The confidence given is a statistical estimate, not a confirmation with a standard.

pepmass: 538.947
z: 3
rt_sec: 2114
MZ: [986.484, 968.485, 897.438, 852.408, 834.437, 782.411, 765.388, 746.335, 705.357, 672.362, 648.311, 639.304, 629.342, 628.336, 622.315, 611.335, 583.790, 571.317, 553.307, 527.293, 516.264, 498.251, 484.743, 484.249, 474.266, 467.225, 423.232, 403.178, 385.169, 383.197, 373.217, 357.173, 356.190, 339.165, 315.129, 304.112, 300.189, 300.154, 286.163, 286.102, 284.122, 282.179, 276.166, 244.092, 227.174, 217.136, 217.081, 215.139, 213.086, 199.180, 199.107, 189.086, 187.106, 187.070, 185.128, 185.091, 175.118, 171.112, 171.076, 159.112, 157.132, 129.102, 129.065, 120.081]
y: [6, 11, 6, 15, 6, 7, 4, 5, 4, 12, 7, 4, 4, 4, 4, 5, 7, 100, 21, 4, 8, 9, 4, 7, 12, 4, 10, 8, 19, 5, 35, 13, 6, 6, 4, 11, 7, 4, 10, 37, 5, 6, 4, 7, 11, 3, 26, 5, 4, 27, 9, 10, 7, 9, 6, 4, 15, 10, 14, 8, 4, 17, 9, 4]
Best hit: TDSVIIADQTPTPTR
Conf.: 0.99
Lower-ranked matches: nothing close
Molecular formula: C68H115N19O26
Theoretical neutral mass: 1613.8261 Da
Protein match: Cyclic AMP-dependent transcription factor ATF-7 (ATF7, P17544)
Position in protein: 42-56
Taxon: Homo sapiens
Order not fixed by the main ion series: T1-D2, A7-Q9
Interpreted peaks: 571.32 -> y5; 286.10 -> b3-H2O; 373.22 -> y3; 199.18 -> int(II-CO); 217.08 -> b2; 553.31 -> y5-H2O; 385.17 -> b4-H2O; 175.12 -> y1; 672.36 -> y6; 474.27 -> y4; 968.49 -> y9-H2O; 227.17 -> int(II); 304.11 -> b3; 286.16 -> y5 2+; 189.09 -> a2; 171.11 -> int(TP-CO); 498.25 -> b5-H2O; 187.07 -> int(AD); 199.11 -> int(TP); 403.18 -> b4; 159.11 -> int(SV-CO); 516.26 -> b5; 300.19 -> int(SVI); 187.11 -> int(SV); 782.41 -> y7-H2O; 244.09 -> int(DQ); 986.48 -> y9; 897.44 -> y8-H2O; 185.13 -> int(IA); 282.18 -> int(SVI-H2O); 356.19 -> y3-NH3; 611.34 -> b6-H2O; 157.13 -> int(IA-CO); 484.74 -> y9-H2O 2+; 629.34 -> b6; 315.13 -> int(ADQ); 300.15 -> int(IAD); 276.17 -> y2

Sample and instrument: Sample from Homo sapiens. Proteolysis was carried out with trypsin. Fragmentation method: HCD.